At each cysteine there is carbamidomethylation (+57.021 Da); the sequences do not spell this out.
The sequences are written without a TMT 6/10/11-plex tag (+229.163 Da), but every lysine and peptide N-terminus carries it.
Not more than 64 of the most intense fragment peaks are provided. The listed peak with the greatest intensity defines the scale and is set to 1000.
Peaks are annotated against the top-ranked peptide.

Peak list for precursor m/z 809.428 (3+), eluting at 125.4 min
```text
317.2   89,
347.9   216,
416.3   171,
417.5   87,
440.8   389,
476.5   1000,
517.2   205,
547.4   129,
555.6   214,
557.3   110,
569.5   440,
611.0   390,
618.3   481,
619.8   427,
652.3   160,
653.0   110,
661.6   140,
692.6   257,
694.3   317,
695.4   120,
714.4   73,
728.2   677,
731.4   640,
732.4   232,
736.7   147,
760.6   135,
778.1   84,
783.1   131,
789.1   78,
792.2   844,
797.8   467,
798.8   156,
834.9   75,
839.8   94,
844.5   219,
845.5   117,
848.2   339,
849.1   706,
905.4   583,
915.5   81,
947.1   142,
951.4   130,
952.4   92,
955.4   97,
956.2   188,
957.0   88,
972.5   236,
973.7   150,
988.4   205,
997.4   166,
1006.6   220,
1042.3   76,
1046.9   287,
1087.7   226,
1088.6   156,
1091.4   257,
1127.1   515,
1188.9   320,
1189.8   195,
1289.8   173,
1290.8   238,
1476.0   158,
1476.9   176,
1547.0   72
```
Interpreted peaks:
- y3+, 317.2
- y4+, 416.3
- y5+, 517.2
- y6+, 618.3
- y7+, 731.4
- y8+, 844.5
- y9+, 972.5
- y10+, 1087.7
- y12+, 1289.8
- y14+, 1547.0
- b3+, 557.3
- b4+, 694.3
- b4++, 347.9
- b5++, 440.8
- b6+, 951.4
- b6++, 476.5
- b7++, 569.5
- b8++, 619.8
- b10++, 728.2
- b11++, 792.2
- b12++, 848.2
- b13++, 905.4
- b14++, 955.4
- b17++, 1091.4
- y7-NH3+, 714.4
- b9-H2O++, 661.6
- b4+ isotope, 695.4
- y7+ isotope, 732.4
- y8+ isotope, 845.5
- b6+ isotope, 952.4
- y9+ isotope, 973.7
- y10+ isotope, 1088.6
Sequence: EPTHWAWTTDQILTTVAAR
Estimated confidence: 99%
Intensity explained: 59%; From protein: Uncharacterized protein (PAPYR_12597, A0ABQ8U1M0); Protein's organism: Paratrimastix pyriformis; Precursor neutral mass: 2425.262 Da; Residues the ladder does not order: E1-T3, A18-R19

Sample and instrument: Sample: Paratrimastix pyriformis. Sample details: material: cells; tmt channels: differential centrifugation subcellular fractions (LOPIT). The sample was digested using trypsin. The measurements used Orbitrap Fusion as the mass spectrometer and CID for fragmentation. Low-resolution MS/MS; allow 0.5 m/z on fragment masses.